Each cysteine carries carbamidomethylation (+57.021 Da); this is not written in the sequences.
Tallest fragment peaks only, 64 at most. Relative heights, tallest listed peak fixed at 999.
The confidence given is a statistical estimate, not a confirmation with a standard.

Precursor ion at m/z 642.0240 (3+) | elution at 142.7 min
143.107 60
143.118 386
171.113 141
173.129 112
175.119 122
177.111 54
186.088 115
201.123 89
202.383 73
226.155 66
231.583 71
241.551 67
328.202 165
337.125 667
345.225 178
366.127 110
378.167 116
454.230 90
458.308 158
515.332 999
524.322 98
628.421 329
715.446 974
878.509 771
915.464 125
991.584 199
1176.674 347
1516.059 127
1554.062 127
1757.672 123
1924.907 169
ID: GLLSDYVGQLYSLGLGIR
Probability correct: 0.99
Modifications: none; Chemical formula: C88H142N22O26; Monoisotopic mass: 1923.0466 Da; Error: +1.9 ppm; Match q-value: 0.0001; Stretches of unproven order: G1-L2, L3-V7, G8-L10, G16-I17
Fragment annotation: 175.12 -> y_1, 345.23 -> y_3, 458.31 -> y_4, 515.33 -> y_5, 628.42 -> y_6, 715.45 -> y_7, 878.51 -> y_8, 1176.67 -> y_11, 171.11 -> b_2, 328.20 -> y_3-NH3, 915.46 -> b_9-H2O, 143.12 -> a_2, 173.13 -> int. LS-CO, 186.09 -> int. GQ, 201.12 -> int. LS, 366.13 -> int. SDY, 378.17 -> int. DYV

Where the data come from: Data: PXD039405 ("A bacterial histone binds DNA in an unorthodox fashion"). Sample details: organism: Bdellovibrio bacteriovorus; material: cells; extract: whole cell extract; method: Q Exactive, HCD, 120 min gradient. Proteins were digested with trypsin. MS/MS fragmentation: HCD.